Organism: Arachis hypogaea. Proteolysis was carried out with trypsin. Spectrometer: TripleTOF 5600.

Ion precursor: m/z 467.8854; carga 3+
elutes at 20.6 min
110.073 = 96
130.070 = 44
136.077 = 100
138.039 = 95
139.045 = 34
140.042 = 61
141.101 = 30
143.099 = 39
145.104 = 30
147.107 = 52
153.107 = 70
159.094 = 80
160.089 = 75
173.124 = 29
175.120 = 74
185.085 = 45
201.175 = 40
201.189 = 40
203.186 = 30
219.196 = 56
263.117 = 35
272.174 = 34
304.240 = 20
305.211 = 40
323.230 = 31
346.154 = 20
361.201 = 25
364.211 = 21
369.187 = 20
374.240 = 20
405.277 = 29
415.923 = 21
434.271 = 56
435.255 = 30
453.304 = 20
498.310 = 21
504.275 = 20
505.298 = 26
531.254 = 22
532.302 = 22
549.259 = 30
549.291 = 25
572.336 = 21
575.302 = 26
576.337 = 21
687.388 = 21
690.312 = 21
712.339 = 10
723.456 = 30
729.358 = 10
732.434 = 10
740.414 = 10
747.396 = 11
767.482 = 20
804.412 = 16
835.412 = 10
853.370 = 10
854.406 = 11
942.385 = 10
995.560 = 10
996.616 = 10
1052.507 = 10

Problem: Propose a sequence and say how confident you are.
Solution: [iTRAQ8plex]-EDYDDVWR
Certainty: secure

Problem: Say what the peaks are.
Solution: 136.077: Y immonium, 159.094: W immonium, 175.120: y1, 305.211: whole tag, 361.201: y2, 549.291: b2, 575.302: y4, 690.312: y5, 712.339: b3, 853.370: y6, 942.385: b5